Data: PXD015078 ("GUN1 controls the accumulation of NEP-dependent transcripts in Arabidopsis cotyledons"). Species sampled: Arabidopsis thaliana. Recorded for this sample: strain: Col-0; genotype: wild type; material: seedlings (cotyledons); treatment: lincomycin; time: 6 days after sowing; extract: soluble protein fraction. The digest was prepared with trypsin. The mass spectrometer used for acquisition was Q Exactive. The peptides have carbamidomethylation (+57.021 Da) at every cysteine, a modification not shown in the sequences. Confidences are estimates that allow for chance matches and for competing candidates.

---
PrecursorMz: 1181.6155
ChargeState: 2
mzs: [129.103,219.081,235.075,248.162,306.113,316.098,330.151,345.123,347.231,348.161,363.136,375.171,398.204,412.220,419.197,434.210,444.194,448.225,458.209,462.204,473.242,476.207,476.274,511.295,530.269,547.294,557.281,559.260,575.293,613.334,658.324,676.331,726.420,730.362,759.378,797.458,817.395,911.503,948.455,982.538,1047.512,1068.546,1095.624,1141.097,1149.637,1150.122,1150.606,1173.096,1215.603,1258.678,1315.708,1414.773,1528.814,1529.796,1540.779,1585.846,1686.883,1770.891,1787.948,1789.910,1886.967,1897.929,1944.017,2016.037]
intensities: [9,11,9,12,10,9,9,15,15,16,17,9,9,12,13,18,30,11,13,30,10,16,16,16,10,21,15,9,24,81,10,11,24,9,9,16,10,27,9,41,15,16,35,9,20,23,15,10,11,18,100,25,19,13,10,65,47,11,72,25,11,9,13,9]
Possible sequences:
* ISM(+15.99)AGVTTGNVGYLANAIHEVTK (firm, 99%)
Modified residues: oxidation on M3; Elemental formula: C102H168N28O34S; Error: +7.0 ppm; Bonds covered: 18 of 22; Measured neutral mass: 2361.216 Da; Residues whose order the peaks leave open: I1-M3, G5-V6, T22-K23
Marked peaks: 129.103 -> y1-H2O, 219.081 -> M(+15.99)A internal, 235.075 -> SM(+15.99) internal, 248.162 -> y2, 306.113 -> SM(+15.99)A internal, 330.151 -> b3-H2O, 347.231 -> y3, 348.161 -> b3, 363.136 -> SM(+15.99)AG internal, 375.171 -> M(+15.99)AGV internal, 412.220 -> b5-CH4SO, 419.197 -> b4, 458.209 -> b5-H2O, 476.274 -> y4, 547.294 -> a6, 557.281 -> b6-H2O, 575.293 -> b6, 613.334 -> y5, 658.324 -> b7-H2O, 676.331 -> b7, 726.420 -> y6, 759.378 -> b8-H2O, 797.458 -> y7, 911.503 -> y8, 948.455 -> b10, 982.538 -> y9, 1047.512 -> b11, 1095.624 -> y10, 1173.096 -> prec-NH3²⁺, 1258.678 -> y11, 1315.708 -> y12, 1414.773 -> y13, 1528.814 -> y14, 1585.846 -> y15, 1686.883 -> y16, 1770.891 -> y17-NH3, 1787.948 -> y17, 1886.967 -> b19, 1944.017 -> y19, 2016.037 -> b20